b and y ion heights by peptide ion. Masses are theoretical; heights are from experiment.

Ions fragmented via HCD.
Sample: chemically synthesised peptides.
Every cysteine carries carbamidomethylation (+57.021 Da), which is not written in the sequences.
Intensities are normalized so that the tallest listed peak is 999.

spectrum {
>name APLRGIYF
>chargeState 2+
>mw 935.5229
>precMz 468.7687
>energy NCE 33
ProductMz    Int.         assignment
--------------------------------------
166.086      999          y1
169.097      70           b2
304.698      20           b6²⁺
329.150      310          y2
433.250      230          y7²⁺
438.282      60           b4
495.304      140          b5
608.388      779          b6
655.356      110          y5
768.440      400          y6
771.451      539          b7
865.493      280          y7
}

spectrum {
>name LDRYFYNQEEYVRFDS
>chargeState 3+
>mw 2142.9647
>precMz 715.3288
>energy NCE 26
ProductMz    Int.         assignment
--------------------------------------
106.050      100          y1
221.077      100          y2
229.118      30           b2
348.179      10           b5²⁺
368.145      40           y3
385.219      80           b3
393.693      80           y6²⁺
429.711      50           b6²⁺
486.732      250          b7²⁺
524.246      559          y4
548.283      120          b4
550.762      390          b8²⁺
586.765      50           y9²⁺
615.283      250          b9²⁺
623.315      579          y5
643.786      30           y10²⁺
679.804      100          b10²⁺
695.351      529          b5
761.336      20           b11²⁺
786.378      889          y6
858.414      569          b6
888.921      170          b13²⁺
915.421      999          y7
958.434      30           y14²⁺
962.455      50           b14²⁺
972.457      450          b7
1015.948     30           y15²⁺
1019.968     130          b15²⁺
1044.463     539          y8
1100.516     160          b8
1172.522     80           y9
1229.559     70           b9
1286.565     40           y10
1358.601     80           b10
1521.664     20           b11
}

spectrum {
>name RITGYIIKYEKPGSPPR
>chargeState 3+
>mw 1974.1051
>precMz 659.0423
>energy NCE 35
ProductMz    Int.         assignment
--------------------------------------
175.119      60           y1
272.172      40           y2
305.669      50           y6²⁺
369.224      80           y3
369.716      50           y7²⁺
428.262      30           b4
456.257      30           y4
513.278      90           y5
515.769      20           y9²⁺
554.829      90           b9²⁺
579.817      30           y10²⁺
591.325      180          b5
610.331      999          y6
619.351      70           b10²⁺
683.398      70           b11²⁺
704.409      300          b6
738.426      160          y7
817.493      280          b7
867.468      140          y8
945.588      160          b8
1030.532     170          y9
1108.651     30           b9
1158.627     60           y10
1237.694     40           b10
1271.711     10           y11
}

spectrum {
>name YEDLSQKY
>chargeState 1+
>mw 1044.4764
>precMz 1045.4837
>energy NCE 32
ProductMz    Int.         assignment
--------------------------------------
293.113      260          b2
310.176      370          y2
408.140      999          b3
438.235      70           y3
521.224      140          b4
525.267      210          y4
608.256      140          b5
638.351      80           y5
736.315      70           b6
753.378      60           y6
864.410      190          b7
882.420      899          y7
}

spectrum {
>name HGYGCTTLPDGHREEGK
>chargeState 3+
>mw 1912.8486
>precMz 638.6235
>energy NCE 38
ProductMz    Int.         assignment
--------------------------------------
147.113      60           y1
167.092      70           y3²⁺
195.088      340          b2
204.134      130          y2
288.105      30           b5²⁺
333.177      20           y3
358.151      110          b3
378.193      40           y6²⁺
406.704      200          y7²⁺
415.172      170          b4
462.219      10           y4
464.218      40           y8²⁺
512.744      290          y9²⁺
569.286      20           y10²⁺
575.203      250          b5
618.321      70           y5
676.251      160          b6
755.379      70           y6
777.298      210          b7
812.401      729          y7
890.383      70           b8
927.428      240          y8
1024.481     999          y9
1137.565     80           y10
1238.612     30           y11
}

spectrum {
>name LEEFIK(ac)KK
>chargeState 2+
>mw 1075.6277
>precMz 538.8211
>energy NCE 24
ProductMz    Int.         assignment
--------------------------------------
147.113      110          y1
243.134      619          b2
275.208      70           y2
353.237      20           y5²⁺
372.177      210          b3
417.758      500          y6²⁺
445.313      160          y3
482.279      430          y7²⁺
519.245      100          b4
558.397      200          y4
632.329      40           b5
705.466      380          y5
802.435      50           b6
834.508      999          y6
930.529      40           b7
963.551      190          y7
}

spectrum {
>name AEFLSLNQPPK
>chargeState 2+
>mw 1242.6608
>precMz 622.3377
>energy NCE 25
ProductMz    Int.         assignment
--------------------------------------
147.113      20           y1
201.087      519          b2
244.166      80           y2
341.218      749          y3
348.155      689          b3
392.222      10           y7²⁺
448.764      40           y8²⁺
461.239      120          b4
469.277      50           y4
522.298      300          y9²⁺
548.271      70           b5
583.320      230          y5
661.356      30           b6
696.404      230          y6
775.398      20           b7
783.436      999          y7
896.520      330          y8
903.457      80           b8
1043.588     250          y9
}